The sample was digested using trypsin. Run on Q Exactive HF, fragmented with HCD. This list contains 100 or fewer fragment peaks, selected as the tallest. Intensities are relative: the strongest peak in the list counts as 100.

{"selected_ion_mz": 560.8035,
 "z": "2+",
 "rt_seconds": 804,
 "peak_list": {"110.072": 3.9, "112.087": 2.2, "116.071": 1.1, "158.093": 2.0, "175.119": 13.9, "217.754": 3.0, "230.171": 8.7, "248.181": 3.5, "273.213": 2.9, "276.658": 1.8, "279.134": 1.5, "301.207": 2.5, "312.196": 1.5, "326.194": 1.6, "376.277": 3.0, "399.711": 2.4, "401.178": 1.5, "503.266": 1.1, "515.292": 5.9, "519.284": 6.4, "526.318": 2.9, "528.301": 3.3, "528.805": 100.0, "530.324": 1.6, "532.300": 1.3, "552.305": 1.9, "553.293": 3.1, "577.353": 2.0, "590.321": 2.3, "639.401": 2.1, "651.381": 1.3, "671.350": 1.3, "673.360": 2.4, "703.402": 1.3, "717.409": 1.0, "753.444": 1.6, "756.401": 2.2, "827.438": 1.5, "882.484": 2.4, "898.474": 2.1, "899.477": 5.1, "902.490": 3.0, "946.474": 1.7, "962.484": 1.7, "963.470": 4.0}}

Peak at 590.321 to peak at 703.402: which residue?
Peak-to-peak difference 113.081; matches leucine or isoleucine (L/I), residue mass 113.084.

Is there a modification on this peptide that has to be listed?
Yes. To report: a TMT 6/10/11-plex tag on the N-terminus and oxidation on M2.

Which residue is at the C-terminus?
It is arginine (R).

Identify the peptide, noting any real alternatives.
1. [TMT6plex]-AM[Oxidation]AAINER (confidence 0.99)

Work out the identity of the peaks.
R-NH3 immonium = 112.087, y1-NH3 = 158.093, y1 = 175.119, cleaved tag = 230.171, a1 = 273.213, b1 = 301.207, y3-NH3 = 401.178, b3 = 519.284, b4-CH4SO = 526.318, prec-CH4SO^2 = 528.805, b4 = 590.321, b5-CH4SO = 639.401, y6 = 673.360, b5 = 703.402, b6-CH4SO = 753.444, y7-CH4SO = 756.401, b7-CH4SO = 882.484, b7 = 946.474